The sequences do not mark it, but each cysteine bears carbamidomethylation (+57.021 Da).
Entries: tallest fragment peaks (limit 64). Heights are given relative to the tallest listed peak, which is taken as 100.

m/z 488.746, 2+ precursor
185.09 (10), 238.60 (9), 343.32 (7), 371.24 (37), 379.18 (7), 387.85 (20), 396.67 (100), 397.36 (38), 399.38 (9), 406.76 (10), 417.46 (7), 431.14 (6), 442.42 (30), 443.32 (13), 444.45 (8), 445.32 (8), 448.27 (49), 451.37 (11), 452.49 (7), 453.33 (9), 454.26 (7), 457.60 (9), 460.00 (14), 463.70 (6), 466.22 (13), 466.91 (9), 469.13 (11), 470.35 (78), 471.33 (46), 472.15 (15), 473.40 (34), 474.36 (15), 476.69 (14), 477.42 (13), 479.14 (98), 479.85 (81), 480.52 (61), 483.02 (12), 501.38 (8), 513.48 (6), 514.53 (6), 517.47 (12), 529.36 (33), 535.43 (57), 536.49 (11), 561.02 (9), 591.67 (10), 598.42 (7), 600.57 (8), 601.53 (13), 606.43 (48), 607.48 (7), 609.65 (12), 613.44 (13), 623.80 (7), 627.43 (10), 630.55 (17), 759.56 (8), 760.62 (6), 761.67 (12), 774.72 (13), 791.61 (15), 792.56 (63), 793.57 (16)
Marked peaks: 185.09 (b(2)), 343.32 (a(3)), 371.24 (b(3)), 396.67 (y(7)++), 442.42 (b(4)), 448.27 (y(4)), 453.33 (y(8)++), 479.85 (parent-H2O++), 501.38 (a(5)), 529.36 (b(5)), 535.43 (y(5)), 536.49 (y(5) M+1), 606.43 (y(6)), 607.48 (y(6) M+1), 792.56 (y(7)), 793.57 (y(7) M+1)
Candidate: ALWASGTDR
Assignment confidence: 0.95
Monoisotopic mass: 975.4774 Da
Matched intensity: 42%
Bonds covered: 5 of 8
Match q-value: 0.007
Observed mass: 975.477 Da

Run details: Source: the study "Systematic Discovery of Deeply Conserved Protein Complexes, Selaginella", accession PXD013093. Organism(s): Selaginella moellendorffii. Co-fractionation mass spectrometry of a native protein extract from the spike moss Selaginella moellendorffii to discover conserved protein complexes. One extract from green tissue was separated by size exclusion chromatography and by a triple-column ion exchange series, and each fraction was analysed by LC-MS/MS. Sample details: run type: fraction series; material: green tissue; extract: native protein extract, size exclusion chromatography; fraction: SEC fraction 33. Peptides were produced with trypsin as the protease. The experiment used Orbitrap Fusion Lumos as its mass spectrometer. Fragments were measured at unit resolution, so match them within 0.5 m/z.